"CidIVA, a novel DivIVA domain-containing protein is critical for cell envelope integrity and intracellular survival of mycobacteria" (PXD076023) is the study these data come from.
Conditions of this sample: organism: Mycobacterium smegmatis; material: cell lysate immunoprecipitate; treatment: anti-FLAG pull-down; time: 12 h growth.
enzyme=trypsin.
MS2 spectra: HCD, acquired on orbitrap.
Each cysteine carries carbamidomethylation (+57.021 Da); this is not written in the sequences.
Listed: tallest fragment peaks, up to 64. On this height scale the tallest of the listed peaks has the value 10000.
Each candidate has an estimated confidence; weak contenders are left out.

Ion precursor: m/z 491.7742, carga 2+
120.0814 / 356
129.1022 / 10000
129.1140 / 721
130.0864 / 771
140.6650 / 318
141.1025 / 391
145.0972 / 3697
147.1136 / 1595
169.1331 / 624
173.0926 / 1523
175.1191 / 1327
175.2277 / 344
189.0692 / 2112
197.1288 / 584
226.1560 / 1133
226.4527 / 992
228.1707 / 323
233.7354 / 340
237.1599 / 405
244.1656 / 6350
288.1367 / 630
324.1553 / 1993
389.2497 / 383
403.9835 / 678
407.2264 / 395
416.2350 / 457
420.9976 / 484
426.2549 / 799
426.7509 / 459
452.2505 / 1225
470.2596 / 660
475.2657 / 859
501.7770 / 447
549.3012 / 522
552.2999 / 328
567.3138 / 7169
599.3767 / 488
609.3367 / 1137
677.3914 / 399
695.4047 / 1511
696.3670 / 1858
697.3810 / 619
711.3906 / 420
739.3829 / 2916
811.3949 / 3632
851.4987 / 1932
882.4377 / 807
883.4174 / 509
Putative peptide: MGVKPPEPK - 99%
Theoretical neutral mass: 981.5317 Da
Error: +2.1 ppm
Intensity explained: 63%
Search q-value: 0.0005
Measured neutral mass: 981.534 Da
Order not shown by the fragments: P6-E7
Assigned peaks: {"y1-H2O": 129.1022, "y1-NH3": 130.0864, "y1": 147.1136, "b2": 189.0692, "y2-H2O": 226.1560, "internal-VK": 228.1707, "y2": 244.1656, "b3": 288.1367, "internal-PPE": 324.1553, "b4": 416.2350, "y8^2": 426.2549, "y4-H2O": 452.2505, "y4": 470.2596, "y5-H2O": 549.3012, "y5": 567.3138, "y6-H2O": 677.3914, "y6": 695.4047, "a7": 711.3906, "b7": 739.3829, "y8": 851.4987}